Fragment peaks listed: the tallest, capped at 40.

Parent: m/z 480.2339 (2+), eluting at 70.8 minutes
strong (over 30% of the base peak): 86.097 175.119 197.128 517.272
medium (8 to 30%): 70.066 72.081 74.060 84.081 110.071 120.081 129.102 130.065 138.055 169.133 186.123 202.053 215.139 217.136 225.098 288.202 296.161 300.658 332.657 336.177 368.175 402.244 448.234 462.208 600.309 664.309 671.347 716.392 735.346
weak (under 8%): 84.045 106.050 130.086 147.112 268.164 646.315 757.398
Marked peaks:
175.119,y1
288.202,y2
402.244,y3
517.272,y4
664.309,y5
332.657,y5^2
735.346,y6
368.175,y6^2
296.161,b3
600.309,y5-CH4SO
300.658,y5-CH4SO^2
671.347,y6-CH4SO
336.177,y6-CH4SO^2
84.045,a1
197.128,a2
268.164,a3
448.234,prec-CH4SO^2
86.097,imm L/I
Peptide: (-17.03)-QLAM(+15.99)DNIR
Certainty: 0.99
Molecular formula: C39H66N12O14S; Calculated mass: 958.4542 Da; Precursor mass error: -1.0 ppm; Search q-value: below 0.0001; Precursor neutral mass: 958.453 Da; Order not fixed by the main ion series: Q1-L2

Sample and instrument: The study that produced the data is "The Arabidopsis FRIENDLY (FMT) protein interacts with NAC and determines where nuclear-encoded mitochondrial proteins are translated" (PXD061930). This one is from Arabidopsis thaliana. The study asks which proteins are near the Arabidopsis FRIENDLY (FMT) protein during translation, using TurboID proximity labelling. Seedlings expressing Turbo-FMT or the Turbo-YFP control were labelled with biotin, with or without prior cycloheximide to block translation. Biotinylated proteins were purified and identified by LC-MS/MS. Experimental condition: material: seedlings; time: 8 days growth, 6 h biotin labelling; medium: liquid medium; extract: streptavidin-purified biotinylated proteins, on-bead trypsin digest. Digest: trypsin. Instrument used: Q Exactive Plus.